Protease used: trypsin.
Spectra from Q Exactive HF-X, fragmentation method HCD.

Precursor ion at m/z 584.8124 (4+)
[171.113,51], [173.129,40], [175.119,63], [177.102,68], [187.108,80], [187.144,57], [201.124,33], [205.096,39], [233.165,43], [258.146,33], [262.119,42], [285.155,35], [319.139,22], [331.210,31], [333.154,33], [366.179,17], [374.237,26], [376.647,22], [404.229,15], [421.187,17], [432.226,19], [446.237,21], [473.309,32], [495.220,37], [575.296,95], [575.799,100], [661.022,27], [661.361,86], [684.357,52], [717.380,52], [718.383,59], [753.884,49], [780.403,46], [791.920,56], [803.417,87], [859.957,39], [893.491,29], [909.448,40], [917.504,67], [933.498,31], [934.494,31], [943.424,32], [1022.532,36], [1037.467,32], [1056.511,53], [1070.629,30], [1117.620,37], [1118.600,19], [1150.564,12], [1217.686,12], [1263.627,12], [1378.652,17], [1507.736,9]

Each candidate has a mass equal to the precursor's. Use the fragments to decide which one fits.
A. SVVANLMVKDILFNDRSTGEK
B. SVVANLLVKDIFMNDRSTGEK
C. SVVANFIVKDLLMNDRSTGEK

Answer: C
How many b and y ions does each candidate match? 4 for A, 5 for B and 10 for C.

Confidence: 0.99
Annotation: {"y14++": 803.417, "b2": 187.108, "y18+++": 684.357, "y19+++": 717.380, "y13++": 753.884, "y15++": 859.957, "b19-NH3++": 1022.532, "VAN internal": 285.155, "y2-H2O": 258.146, "ANF internal": 333.154, "y9": 1037.467, "y16++": 933.498, "ANFI internal": 446.237, "VANF internal": 432.226, "y12": 1378.652, "y11": 1263.627}